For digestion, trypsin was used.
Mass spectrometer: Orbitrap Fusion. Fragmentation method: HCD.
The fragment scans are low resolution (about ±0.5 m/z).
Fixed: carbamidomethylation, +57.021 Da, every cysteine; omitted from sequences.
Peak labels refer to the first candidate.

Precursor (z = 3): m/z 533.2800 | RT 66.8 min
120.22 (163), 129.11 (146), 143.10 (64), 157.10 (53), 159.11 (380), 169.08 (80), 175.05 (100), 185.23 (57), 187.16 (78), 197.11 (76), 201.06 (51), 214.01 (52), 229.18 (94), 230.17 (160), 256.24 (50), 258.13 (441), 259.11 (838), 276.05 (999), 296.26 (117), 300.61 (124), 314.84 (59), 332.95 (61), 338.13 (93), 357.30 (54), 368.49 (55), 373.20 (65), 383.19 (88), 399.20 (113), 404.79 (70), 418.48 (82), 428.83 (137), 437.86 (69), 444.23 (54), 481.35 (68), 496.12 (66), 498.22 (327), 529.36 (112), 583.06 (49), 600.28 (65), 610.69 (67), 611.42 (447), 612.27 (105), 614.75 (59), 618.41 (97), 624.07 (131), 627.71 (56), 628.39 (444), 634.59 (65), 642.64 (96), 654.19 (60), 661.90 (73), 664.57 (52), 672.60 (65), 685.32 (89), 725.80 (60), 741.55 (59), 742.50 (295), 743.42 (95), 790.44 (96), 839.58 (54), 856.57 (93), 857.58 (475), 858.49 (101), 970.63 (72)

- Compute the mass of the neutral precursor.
  By the relation M = (m/z − 1.00728) × 3, M is 1596.818 Da.

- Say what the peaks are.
  175.05: y1 +R; 338.13: y2 +Y; 498.22: y3 +C; 611.42: y4 +L; 742.50: y5 +M; 857.58: y6 +D; 529.36: b5; 628.39: b6 +V; 314.84: b6^2; 741.55: b7 +I; 856.57: b8 +D; 428.83: b8^2; 157.10: y1-H2O; 187.16: b2-H2O; 120.22: immonium F; 612.27: y4 13C; 743.42: y5 13C; 858.49: y6 13C

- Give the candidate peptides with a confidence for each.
  FGKPVVIDMLCYR (confidence 99%)

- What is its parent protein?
  2-oxoglutarate dehydrogenase E1 component (sucA, Q8KTE5), residues 490 to 502 (shared; other genes: 2).